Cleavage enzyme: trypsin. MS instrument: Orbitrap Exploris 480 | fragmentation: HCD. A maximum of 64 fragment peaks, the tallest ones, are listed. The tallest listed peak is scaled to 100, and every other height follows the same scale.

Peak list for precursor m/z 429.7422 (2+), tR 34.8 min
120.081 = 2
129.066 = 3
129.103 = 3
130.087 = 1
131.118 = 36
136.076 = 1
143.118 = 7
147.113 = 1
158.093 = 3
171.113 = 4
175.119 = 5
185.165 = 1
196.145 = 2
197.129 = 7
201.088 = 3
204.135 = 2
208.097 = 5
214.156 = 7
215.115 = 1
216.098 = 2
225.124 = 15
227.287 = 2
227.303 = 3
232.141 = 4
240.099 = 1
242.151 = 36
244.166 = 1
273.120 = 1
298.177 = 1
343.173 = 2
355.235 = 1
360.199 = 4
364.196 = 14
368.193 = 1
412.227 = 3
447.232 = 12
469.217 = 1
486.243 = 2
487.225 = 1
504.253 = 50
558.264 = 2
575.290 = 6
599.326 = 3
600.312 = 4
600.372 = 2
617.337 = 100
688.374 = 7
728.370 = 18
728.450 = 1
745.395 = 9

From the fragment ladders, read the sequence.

Precursor record: m/z 429.7422 | charge 2+ | neutral mass 857.470 Da.

y series, reading in from the C-terminus, initial value water plus a proton (19.018):
y1 175.119: +156.101 = R
y2 232.141: +57.022 = G
y3 360.199: +128.058 = Q
y4 447.232: +87.033 = S
y5 504.253: +57.021 = G
y6 617.337: +113.084 = L/I
y7 745.395: +128.058 = Q
Intact peptide (MH+) less the final y ion: 113.08 = L/I

In the b series, reading runs from the N-terminus and begins at a proton (1.007):
b2 242.151: +241.144 = perhaps L/I + Q (order unknown)
b3 355.235: +113.084 = L/I

Calculated mass 857.472 Da; matched peptide LQLGSQGR. The steps do not tell L from I, so the letters chosen there are not shown by the ladders.

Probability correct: 99%
Fragment annotation:
- y1, 175.119
- y2, 232.141
- y3, 360.199
- y4, 447.232
- y5, 504.253
- y6, 617.337
- y7, 745.395
- b2, 242.151
- b3, 355.235
- y1-NH3, 158.093
- y2-NH3, 215.115
- y3-NH3, 343.173
- y5-H2O, 486.243
- y5-NH3, 487.225
- y6-H2O, 599.326
- y6-NH3, 600.312
- y7-NH3, 728.370
- y7-H2O++, 364.196
- b2-NH3, 225.124
- a2, 214.156
- internal-LG-CO, 143.118
- internal-LG, 171.113
- internal-SQ, 216.098
- internal-GSQ, 273.120